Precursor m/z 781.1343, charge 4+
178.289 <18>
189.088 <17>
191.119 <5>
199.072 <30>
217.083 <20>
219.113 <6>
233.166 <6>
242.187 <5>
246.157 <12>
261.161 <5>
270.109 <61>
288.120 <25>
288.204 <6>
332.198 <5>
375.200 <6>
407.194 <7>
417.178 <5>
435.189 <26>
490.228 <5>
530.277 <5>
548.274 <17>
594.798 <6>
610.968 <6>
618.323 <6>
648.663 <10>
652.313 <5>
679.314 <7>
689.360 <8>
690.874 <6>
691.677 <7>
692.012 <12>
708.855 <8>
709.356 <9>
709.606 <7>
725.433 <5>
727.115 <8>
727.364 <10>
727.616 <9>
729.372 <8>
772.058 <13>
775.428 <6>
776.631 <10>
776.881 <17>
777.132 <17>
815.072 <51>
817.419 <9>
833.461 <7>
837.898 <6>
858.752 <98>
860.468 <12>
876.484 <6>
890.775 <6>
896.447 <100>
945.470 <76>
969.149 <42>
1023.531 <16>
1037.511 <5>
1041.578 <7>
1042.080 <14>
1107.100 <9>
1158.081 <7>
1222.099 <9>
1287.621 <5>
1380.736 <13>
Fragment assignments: 189.088 = a2+, 191.119 = internal AF-CO, 199.072 = b2-H2O+, 217.083 = b2+, 219.113 = internal AF, 233.166 = internal FL-CO, 246.157 = y2+, 261.161 = internal FL, 270.109 = b3-H2O+, 288.120 = b3+, 332.198 = internal AFL, 375.200 = y3+, 407.194 = a4+, 417.178 = b4-H2O+, 435.189 = b4+, 490.228 = y4+, 530.277 = y9++, 548.274 = b5+, 594.798 = y10++, 610.968 = y15+++, 618.323 = y5+, 648.663 = y16+++, 652.313 = y11++, 679.314 = b6+, 689.360 = y6+, 691.677 = y17+++, 692.012 = y17+++ 13C, 708.855 = y12++, 709.356 = y23++++, 709.606 = y23++++ 13C, 727.115 = y24++++, 727.364 = y24++++ 13C, 727.616 = y24++++ 13C2, 729.372 = y18+++, 772.058 = y19+++, 776.631 = precursor-H2O++++, 776.881 = precursor-NH3++++, 777.132 = precursor-NH3++++ 13C, 815.072 = y20+++, 817.419 = y7+, 837.898 = y14++, 858.752 = y21+++, 896.447 = y22+++, 945.470 = y23+++, 969.149 = y24+++, 1222.099 = y20++, 1287.621 = y21++
Likeliest peptide: DTAFLMEQLELREELDEIEQAKDEAR 0.99
PTMs: none
Calculated mass: 3120.4921 Da
Precursor mass error: +5.1 ppm
Share of listed intensity explained: 85%
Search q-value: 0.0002
Residues whose order the peaks leave open: D1-T2, I18-E19, A25-R26

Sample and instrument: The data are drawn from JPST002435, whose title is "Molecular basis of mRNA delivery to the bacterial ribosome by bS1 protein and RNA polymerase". The sample was prepared from Escherichia coli. Sample conditions: fraction: peptide SEC fraction 7. Digestion enzyme: trypsin. The fragmentation method was HCD, and the measurements were made on Orbitrap Fusion Lumos.